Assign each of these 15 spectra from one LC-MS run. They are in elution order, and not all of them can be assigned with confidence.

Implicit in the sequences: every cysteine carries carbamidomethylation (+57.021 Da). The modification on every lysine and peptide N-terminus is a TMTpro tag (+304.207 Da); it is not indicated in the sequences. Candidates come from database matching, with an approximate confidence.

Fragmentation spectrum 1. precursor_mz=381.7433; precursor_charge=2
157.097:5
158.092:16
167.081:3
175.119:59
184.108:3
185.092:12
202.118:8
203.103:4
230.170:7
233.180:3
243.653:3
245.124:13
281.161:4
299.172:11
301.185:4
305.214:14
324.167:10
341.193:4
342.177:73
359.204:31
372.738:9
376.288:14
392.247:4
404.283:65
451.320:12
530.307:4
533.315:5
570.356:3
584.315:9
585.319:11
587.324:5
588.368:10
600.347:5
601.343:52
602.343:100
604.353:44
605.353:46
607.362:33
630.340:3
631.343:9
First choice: none found

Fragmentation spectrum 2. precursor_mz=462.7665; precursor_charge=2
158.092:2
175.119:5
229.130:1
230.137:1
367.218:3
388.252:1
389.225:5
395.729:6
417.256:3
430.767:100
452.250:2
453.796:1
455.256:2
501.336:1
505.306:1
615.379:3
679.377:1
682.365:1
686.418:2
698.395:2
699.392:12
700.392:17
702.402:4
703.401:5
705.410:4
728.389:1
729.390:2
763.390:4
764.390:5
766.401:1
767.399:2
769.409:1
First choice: unidentified

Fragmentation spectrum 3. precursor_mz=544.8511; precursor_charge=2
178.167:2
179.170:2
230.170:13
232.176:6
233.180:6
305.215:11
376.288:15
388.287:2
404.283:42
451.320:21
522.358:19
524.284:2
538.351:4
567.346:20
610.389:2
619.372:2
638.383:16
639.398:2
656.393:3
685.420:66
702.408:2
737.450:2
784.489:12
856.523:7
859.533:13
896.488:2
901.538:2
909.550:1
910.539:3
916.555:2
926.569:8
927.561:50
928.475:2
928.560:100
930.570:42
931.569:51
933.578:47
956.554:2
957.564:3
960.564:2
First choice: not identified

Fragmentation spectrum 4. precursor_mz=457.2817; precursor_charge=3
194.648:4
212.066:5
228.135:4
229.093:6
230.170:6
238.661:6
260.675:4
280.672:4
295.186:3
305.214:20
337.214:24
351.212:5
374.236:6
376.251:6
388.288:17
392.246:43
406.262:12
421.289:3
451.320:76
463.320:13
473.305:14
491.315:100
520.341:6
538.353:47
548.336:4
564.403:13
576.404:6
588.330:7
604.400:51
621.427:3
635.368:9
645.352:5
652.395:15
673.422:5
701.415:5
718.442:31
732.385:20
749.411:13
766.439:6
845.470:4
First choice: SVLNNSK (95%)
Precursor mass error: +0.8 ppm
Identified fragments:
194.648:4 unassigned
212.066:5 unassigned
228.135:4 LN internal
229.093:6 NN internal
230.170:6 unassigned
238.661:6 unassigned
260.675:4 y2-H2O^2
280.672:4 unassigned
295.186:3 unassigned
305.214:20 whole tag
337.214:24 unassigned
351.212:5 unassigned
374.236:6 unassigned
376.251:6 unassigned
388.288:17 unassigned
392.246:43 b1
406.262:12 unassigned
421.289:3 unassigned
451.320:76 y1
463.320:13 a2
473.305:14 b2-H2O
491.315:100 b2
520.341:6 y2-H2O
538.353:47 y2
548.336:4 unassigned
564.403:13 unassigned
576.404:6 a3
588.330:7 unassigned
604.400:51 b3
621.427:3 unassigned
635.368:9 y3-NH3
645.352:5 unassigned
652.395:15 y3
673.422:5 unassigned
701.415:5 b4-NH3
718.442:31 b4
732.385:20 unassigned
749.411:13 y4-NH3
766.439:6 y4
845.470:4 unassigned

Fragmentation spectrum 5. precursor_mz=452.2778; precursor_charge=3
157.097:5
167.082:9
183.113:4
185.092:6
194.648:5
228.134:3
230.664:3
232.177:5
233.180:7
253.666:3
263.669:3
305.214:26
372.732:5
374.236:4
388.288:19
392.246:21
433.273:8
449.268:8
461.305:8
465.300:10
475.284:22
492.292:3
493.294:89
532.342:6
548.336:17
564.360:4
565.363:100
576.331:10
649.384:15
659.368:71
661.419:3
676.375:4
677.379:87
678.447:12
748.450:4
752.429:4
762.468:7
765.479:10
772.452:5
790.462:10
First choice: STPSLNK (90%)
Precursor mass error: +0.2 ppm | From protein: Protein furry homolog (Fry, E9Q8I9) | Organism: Mus musculus
Identified fragments:
157.097:5 PS-CO internal
167.082:9 PS-H2O internal
183.113:4 unassigned
185.092:6 PS internal
194.648:5 unassigned
228.134:3 LN internal
230.664:3 unassigned
232.177:5 unassigned
233.180:7 unassigned
253.666:3 unassigned
263.669:3 unassigned
305.214:26 whole tag
372.732:5 unassigned
374.236:4 y4-H2O^2
388.288:19 unassigned
392.246:21 b1
433.273:8 unassigned
449.268:8 unassigned
461.305:8 unassigned
465.300:10 a2
475.284:22 b2-H2O
492.292:3 unassigned
493.294:89 b2
532.342:6 unassigned
548.336:17 y2-NH3
564.360:4 unassigned
565.363:100 y2
576.331:10 unassigned
649.384:15 a4
659.368:71 b4-H2O
661.419:3 y3-NH3
676.375:4 unassigned
677.379:87 b4
678.447:12 y3
748.450:4 y4-NH3
752.429:4 unassigned
762.468:7 a5
765.479:10 y4
772.452:5 b5-H2O
790.462:10 b5

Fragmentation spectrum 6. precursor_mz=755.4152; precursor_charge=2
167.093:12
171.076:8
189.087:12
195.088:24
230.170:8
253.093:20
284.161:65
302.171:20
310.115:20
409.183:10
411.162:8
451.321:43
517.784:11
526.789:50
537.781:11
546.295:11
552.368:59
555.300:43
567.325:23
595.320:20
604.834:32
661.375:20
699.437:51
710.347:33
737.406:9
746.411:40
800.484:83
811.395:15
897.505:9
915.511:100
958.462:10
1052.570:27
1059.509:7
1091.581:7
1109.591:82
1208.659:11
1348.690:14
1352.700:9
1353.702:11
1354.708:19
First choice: no reliable match

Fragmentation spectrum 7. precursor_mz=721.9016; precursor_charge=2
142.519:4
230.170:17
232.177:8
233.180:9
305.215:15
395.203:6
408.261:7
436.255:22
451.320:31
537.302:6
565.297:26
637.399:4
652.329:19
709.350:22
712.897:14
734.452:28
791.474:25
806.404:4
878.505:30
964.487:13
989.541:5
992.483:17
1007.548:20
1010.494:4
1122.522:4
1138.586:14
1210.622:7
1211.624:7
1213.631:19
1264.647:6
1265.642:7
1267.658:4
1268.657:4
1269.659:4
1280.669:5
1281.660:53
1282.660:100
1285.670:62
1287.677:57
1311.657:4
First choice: MESGPWK (99%)
Precursor mass error: +0.1 ppm | From protein: Small ribosomal subunit protein mS39 (Ptcd3, Q14C51) | Organism: Mus musculus
Identified fragments:
142.519:4 unassigned
230.170:17 unassigned
232.177:8 unassigned
233.180:9 unassigned
305.215:15 whole tag
395.203:6 unassigned
408.261:7 a1
436.255:22 b1
451.320:31 y1
537.302:6 a2
565.297:26 b2
637.399:4 y2
652.329:19 b3
709.350:22 b4
712.897:14 precursor-H2O^2
734.452:28 y3
791.474:25 y4
806.404:4 b5
878.505:30 y5
964.487:13 a6
989.541:5 y6-H2O
992.483:17 b6
1007.548:20 y6
1010.494:4 unassigned
1122.522:4 unassigned
1138.586:14 unassigned
1210.622:7 unassigned
1211.624:7 unassigned
1213.631:19 unassigned
1264.647:6 unassigned
1265.642:7 unassigned
1267.658:4 unassigned
1268.657:4 unassigned
1269.659:4 unassigned
1280.669:5 unassigned
1281.660:53 unassigned
1282.660:100 unassigned
1285.670:62 unassigned
1287.677:57 unassigned
1311.657:4 unassigned

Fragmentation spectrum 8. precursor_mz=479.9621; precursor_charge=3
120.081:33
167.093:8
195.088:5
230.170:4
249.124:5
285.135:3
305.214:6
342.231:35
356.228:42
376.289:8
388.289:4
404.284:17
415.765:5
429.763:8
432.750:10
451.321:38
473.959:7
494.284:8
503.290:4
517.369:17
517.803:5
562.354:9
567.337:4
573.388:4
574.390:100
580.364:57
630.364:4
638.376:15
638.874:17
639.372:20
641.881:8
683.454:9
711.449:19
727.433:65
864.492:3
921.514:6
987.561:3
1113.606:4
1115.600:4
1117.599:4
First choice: VLGHFEK (90%)
Precursor mass error: +0.5 ppm
Identified fragments:
120.081:33 F immonium
167.093:8 GH-CO internal
195.088:5 GH internal
230.170:4 unassigned
249.124:5 unassigned
285.135:3 HF internal
305.214:6 whole tag
342.231:35 unassigned
356.228:42 b4^2
376.289:8 a1
388.289:4 unassigned
404.284:17 b1
415.765:5 unassigned
429.763:8 b5^2
432.750:10 y4^2
451.321:38 y1
473.959:7 precursor-H2O^3
494.284:8 b6^2
503.290:4 unassigned
517.369:17 b2
517.803:5 y6^2
562.354:9 y2-H2O
567.337:4 unassigned
573.388:4 unassigned
574.390:100 b3
580.364:57 y2
630.364:4 unassigned
638.376:15 unassigned
638.874:17 unassigned
639.372:20 unassigned
641.881:8 unassigned
683.454:9 a4
711.449:19 b4
727.433:65 y3
864.492:3 y4
921.514:6 y5
987.561:3 b6
1113.606:4 unassigned
1115.600:4 unassigned
1117.599:4 unassigned

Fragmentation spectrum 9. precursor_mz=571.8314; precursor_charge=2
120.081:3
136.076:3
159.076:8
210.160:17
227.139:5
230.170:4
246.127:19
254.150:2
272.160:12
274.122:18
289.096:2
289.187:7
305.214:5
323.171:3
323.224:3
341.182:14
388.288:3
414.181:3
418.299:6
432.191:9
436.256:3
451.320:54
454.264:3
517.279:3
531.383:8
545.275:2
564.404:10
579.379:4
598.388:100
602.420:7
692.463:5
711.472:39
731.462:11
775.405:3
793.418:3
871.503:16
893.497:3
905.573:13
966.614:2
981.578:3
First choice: no peptide assigned

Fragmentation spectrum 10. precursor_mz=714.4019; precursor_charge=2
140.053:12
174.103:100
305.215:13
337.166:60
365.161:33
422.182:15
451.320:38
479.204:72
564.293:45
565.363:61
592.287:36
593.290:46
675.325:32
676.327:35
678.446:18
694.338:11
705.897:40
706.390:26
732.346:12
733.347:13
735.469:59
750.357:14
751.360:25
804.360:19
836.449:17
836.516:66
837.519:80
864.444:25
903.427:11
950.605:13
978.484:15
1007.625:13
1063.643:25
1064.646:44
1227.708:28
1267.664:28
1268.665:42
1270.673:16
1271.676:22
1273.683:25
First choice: no peptide assigned

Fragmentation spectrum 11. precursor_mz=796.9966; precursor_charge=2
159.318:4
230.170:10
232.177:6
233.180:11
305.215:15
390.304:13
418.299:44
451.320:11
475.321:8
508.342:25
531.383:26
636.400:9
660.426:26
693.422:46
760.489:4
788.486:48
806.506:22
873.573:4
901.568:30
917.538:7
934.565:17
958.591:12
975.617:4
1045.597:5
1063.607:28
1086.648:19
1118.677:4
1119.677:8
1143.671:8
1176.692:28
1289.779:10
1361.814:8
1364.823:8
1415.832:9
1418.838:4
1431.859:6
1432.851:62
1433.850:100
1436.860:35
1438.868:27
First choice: GLPLVSAEAK (45%) or IPLTSAASPK (10%) or LGPLVSAEAK (5%) or other (40%)
Identified fragments for the leading candidate:
159.318:4 unassigned
230.170:10 unassigned
232.177:6 unassigned
233.180:11 unassigned
305.215:15 whole tag
390.304:13 unassigned
418.299:44 unassigned
451.320:11 y1
475.321:8 b2
508.342:25 unassigned
531.383:26 unassigned
636.400:9 unassigned
660.426:26 unassigned
693.422:46 unassigned
760.489:4 unassigned
788.486:48 precursor-NH3^2
806.506:22 unassigned
873.573:4 unassigned
901.568:30 unassigned
917.538:7 unassigned
934.565:17 unassigned
958.591:12 unassigned
975.617:4 unassigned
1045.597:5 unassigned
1063.607:28 unassigned
1086.648:19 unassigned
1118.677:4 y8
1119.677:8 unassigned
1143.671:8 unassigned
1176.692:28 unassigned
1289.779:10 unassigned
1361.814:8 unassigned
1364.823:8 unassigned
1415.832:9 unassigned
1418.838:4 unassigned
1431.859:6 unassigned
1432.851:62 unassigned
1433.850:100 unassigned
1436.860:35 unassigned
1438.868:27 unassigned

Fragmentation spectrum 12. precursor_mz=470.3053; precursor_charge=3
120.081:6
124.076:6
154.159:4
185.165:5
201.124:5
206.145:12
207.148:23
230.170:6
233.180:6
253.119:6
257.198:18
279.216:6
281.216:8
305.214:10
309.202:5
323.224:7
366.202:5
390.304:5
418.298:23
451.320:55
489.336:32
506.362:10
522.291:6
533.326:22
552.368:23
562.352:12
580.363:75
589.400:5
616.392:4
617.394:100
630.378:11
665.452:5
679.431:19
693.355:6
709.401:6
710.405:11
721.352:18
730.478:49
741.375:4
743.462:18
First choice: LAQLVEK (90%)
Precursor mass error: -0.4 ppm
Identified fragments:
120.081:6 unassigned
124.076:6 unassigned
154.159:4 unassigned
185.165:5 unassigned
201.124:5 unassigned
206.145:12 unassigned
207.148:23 unassigned
230.170:6 unassigned
233.180:6 unassigned
253.119:6 unassigned
257.198:18 unassigned
279.216:6 unassigned
281.216:8 unassigned
305.214:10 whole tag
309.202:5 unassigned
323.224:7 unassigned
366.202:5 unassigned
390.304:5 a1
418.298:23 b1
451.320:55 y1
489.336:32 b2
506.362:10 unassigned
522.291:6 unassigned
533.326:22 unassigned
552.368:23 unassigned
562.352:12 y2-H2O
580.363:75 y2
589.400:5 a3
616.392:4 unassigned
617.394:100 b3
630.378:11 unassigned
665.452:5 unassigned
679.431:19 y3
693.355:6 unassigned
709.401:6 unassigned
710.405:11 unassigned
721.352:18 unassigned
730.478:49 b4
741.375:4 unassigned
743.462:18 unassigned

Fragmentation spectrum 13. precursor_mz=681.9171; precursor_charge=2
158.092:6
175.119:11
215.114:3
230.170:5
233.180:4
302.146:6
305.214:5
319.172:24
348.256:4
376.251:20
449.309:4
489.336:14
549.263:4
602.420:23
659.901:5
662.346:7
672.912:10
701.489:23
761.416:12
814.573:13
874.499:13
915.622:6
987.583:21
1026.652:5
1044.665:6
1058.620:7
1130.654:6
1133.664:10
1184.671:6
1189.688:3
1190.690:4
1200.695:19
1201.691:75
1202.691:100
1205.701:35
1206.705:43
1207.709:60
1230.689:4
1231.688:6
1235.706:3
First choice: not identified

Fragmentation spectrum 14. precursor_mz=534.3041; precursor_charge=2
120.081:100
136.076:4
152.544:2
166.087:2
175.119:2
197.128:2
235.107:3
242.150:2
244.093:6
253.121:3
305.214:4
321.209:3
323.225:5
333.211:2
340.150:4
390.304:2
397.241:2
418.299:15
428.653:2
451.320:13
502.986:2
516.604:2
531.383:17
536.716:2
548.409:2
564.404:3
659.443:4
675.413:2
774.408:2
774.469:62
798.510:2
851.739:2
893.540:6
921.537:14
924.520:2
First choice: no reliable match

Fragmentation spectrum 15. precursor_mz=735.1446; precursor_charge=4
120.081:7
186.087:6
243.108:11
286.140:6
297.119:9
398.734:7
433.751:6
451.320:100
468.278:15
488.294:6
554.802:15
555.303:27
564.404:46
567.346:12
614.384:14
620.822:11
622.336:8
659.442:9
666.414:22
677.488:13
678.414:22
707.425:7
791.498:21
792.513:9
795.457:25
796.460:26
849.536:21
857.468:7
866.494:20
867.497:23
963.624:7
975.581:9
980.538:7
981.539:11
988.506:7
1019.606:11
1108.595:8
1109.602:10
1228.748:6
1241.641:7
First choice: YPLIIDPSGQATEFIMNEYK (90%)
Precursor mass error: +0.1 ppm | From protein: Cytoplasmic dynein 1 heavy chain 1 (Dync1h1, Q9JHU4) | Organism: Mus musculus
Identified fragments:
120.081:7 F immonium
186.087:6 unassigned
243.108:11 unassigned
286.140:6 unassigned
297.119:9 unassigned
398.734:7 unassigned
433.751:6 unassigned
451.320:100 y1
468.278:15 b1
488.294:6 unassigned
554.802:15 unassigned
555.303:27 unassigned
564.404:46 unassigned
567.346:12 unassigned
614.384:14 y2
620.822:11 unassigned
622.336:8 unassigned
659.442:9 unassigned
666.414:22 unassigned
677.488:13 unassigned
678.414:22 b3
707.425:7 unassigned
791.498:21 b4
792.513:9 unassigned
795.457:25 unassigned
796.460:26 unassigned
849.536:21 unassigned
857.468:7 y4
866.494:20 unassigned
867.497:23 unassigned
963.624:7 unassigned
975.581:9 unassigned
980.538:7 unassigned
981.539:11 unassigned
988.506:7 y5
1019.606:11 b6
1108.595:8 unassigned
1109.602:10 unassigned
1228.748:6 unassigned
1241.641:7 unassigned

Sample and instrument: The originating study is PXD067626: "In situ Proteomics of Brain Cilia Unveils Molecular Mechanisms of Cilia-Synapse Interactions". The biological material was derived from Mus musculus. Proximity biotinylation with an Arl13b-TurboID knock-in mouse was used to map the proteome of primary cilia in brain and compare it with kidney cilia. Streptavidin-enriched biotinylated proteins from TurboID and control tissues were quantified by multiplexed TMTpro proteomics after high-pH fractionation. Recorded for this sample: extract: streptavidin-enriched biotinylated proteins; fraction: fraction 8. Digested with trypsin. The experiment used HCD for fragmentation.